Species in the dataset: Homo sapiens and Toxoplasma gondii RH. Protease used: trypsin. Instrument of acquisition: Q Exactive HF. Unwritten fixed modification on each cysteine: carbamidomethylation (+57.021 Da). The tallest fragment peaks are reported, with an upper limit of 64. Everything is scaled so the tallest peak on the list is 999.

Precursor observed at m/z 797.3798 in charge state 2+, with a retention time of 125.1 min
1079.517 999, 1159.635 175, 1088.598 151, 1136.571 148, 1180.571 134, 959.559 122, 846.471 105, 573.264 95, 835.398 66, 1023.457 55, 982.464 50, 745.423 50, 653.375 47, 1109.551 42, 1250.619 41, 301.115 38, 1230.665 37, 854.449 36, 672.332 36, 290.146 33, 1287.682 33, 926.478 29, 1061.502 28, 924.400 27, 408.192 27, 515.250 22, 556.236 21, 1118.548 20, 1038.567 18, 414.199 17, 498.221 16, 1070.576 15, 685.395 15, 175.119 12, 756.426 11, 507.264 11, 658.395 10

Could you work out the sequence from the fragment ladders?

The precursor appears at m/z 797.3798 with charge 2+; its neutral mass is 1592.745 Da.

y series, C-terminal end first, starting from the mass of water plus a proton (19.018):
y1 175.119: +156.101 = R
y2 290.146: +115.027 = D
y 573.264: +283.118 = tentatively P + W, order unknown
y 672.332: +99.068 = V
y 835.398: +163.066 = Y
y 982.464: +147.066 = F
y 1079.517: +97.053 = P
y 1180.571: +101.054 = T
Last y ion to whole peptide (MH+): 413.18 = a stretch that the mass alone does not identify

b series read N-terminus first; origin at a proton (1.007):
b 301.115: +300.108 = tentatively H + Y, or N + W, order unknown
b 414.199: +113.084 = L/I
b 515.250: +101.051 = T
b 1118.548: +603.298 = a stretch that the mass alone does not identify

Joining the ladders at b 1118.548 and y 573.264: 97.05 = P
Joining the ladders at b 1118.548 and y 290.146: 186.07 = tentatively W, or A + D, or E + G, order unknown

The steps fix [300.108]LTPFYVP[186.07]DR, where a mass stands for residues that they leave open. Leu and Ile weigh the same, so both are written L.

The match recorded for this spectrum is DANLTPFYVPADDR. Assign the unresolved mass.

300.108: DAN, 300.107 by calculation
186.07: AD, 186.064 by calculation
Total: 1592.747 Da calculated, 1592.745 Da from the precursor.

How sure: confident
What each peak is:
- y1, 175.119
- y2, 290.146
- b3, 301.115
- internal PFY, 408.192
- b4, 414.199
- b5-17, 498.221
- internal PFYV, 507.264
- b5, 515.250
- y5-17, 556.236
- y5, 573.264
- y6, 672.332
- y7, 835.398
- y8, 982.464
- y9-18, 1061.502
- y9, 1079.517
- b10, 1118.548
- y10, 1180.571
Likely also present: YGSGAAELTSIEAVAR (2+), giving y7 745.423, y8 846.471, y9 959.559, y10 1088.598, y11 1159.635, y12 1230.665